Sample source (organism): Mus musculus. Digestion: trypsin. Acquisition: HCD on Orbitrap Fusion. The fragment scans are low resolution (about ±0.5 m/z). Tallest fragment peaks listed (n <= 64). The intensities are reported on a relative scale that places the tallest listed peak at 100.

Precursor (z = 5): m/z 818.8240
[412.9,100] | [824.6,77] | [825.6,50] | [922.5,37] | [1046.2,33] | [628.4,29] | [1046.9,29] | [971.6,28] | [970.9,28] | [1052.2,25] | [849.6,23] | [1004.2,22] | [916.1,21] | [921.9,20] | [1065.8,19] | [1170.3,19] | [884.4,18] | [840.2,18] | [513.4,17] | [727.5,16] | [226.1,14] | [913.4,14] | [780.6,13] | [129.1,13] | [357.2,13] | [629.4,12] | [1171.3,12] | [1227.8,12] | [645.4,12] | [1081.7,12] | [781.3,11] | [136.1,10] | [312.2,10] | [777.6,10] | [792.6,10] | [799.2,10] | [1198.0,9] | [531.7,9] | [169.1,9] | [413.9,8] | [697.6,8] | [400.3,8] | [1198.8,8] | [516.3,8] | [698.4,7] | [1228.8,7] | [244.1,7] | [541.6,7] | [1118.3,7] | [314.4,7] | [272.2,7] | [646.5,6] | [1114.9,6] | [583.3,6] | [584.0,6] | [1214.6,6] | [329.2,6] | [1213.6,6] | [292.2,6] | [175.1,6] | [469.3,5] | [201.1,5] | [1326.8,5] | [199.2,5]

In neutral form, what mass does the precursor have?
In daltons, 4089.084, from (m/z − 1.00728) × 5.

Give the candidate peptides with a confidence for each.
[Acetyl]-SNLKPDVEHCTGAGTGSPLEEEVRTLFVSGLPVDIKPR 0.99

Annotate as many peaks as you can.
ion	m/z
y(1)	175.1
b(2)-H2O	226.1
b(2)	244.1
y(2)	272.2
a(3)	329.2
b(3)	357.2
y(3)	400.3
y(7)++	412.9
y(8)++	469.3
y(4)	513.4
y(10)++	541.6
b(10)++	583.3
y(5)	628.4
y(5) iso1	629.4
y(6)	727.5
y(7)	824.6
y(7) iso1	825.6
b(25)+++	884.4
b(26)+++	921.9
b(27)+++	970.9
b(28)+++ or y(29)-H2O+++	1004.2
b(30)+++	1052.2
y(10)	1081.7
y(33)+++	1170.3
y(21)++	1198.0

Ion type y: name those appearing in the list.
y1, y2, y3, y4, y5, y6, y7, y8, y10, y21 and y33.

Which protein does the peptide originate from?
RNA-binding protein with multiple splicing 2 (Rbpms2, Q8VC52), residues 2 to 39.